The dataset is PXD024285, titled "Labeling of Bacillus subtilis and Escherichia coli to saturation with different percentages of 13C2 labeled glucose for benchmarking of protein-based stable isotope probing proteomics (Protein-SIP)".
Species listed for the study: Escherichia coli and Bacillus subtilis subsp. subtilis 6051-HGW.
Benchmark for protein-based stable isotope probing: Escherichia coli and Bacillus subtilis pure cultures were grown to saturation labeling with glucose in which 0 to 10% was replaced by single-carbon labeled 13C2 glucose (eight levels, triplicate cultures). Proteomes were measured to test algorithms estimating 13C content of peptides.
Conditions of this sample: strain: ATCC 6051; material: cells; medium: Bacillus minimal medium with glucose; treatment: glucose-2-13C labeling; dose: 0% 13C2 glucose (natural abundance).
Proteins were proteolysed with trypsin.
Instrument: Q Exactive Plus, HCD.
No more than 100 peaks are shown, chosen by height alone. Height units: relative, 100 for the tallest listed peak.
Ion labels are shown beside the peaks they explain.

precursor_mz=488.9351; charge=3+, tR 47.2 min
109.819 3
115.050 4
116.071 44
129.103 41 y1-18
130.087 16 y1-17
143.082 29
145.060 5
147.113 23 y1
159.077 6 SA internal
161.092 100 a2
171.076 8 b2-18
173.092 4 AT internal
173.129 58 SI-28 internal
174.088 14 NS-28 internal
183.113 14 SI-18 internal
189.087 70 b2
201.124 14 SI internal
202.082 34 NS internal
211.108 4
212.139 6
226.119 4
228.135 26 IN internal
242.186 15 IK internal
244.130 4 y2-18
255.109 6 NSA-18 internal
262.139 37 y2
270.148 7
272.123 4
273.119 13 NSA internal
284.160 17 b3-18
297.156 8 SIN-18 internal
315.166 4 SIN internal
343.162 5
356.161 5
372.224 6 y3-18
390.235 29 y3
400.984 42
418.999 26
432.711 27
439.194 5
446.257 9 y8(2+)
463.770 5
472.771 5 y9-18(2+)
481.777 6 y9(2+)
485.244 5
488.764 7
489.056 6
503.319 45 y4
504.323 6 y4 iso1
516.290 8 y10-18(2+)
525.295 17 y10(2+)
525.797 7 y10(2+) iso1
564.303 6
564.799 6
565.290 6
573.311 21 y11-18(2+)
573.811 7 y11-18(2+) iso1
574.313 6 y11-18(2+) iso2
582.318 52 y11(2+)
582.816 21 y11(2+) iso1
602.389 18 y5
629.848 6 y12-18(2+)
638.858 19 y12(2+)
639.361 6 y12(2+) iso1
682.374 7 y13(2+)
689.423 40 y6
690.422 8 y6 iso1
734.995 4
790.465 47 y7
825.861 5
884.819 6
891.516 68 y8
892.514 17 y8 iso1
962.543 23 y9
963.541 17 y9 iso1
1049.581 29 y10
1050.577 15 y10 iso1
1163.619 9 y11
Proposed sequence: TSINSATTSVIKDK [0.99]
Molecular formula: C61H109N17O24; Calculated mass: 1463.7831 Da; Error: +0.2 ppm; Share of listed intensity explained: 80%; Bond coverage: 13 of 13; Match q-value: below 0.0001; Source protein: N-acetylmuramoyl-L-alanine amidase LytC (lytC, Q02114); Residues: 183-196; Measured neutral mass: 1463.783 Da; Residues whose order the peaks leave open: none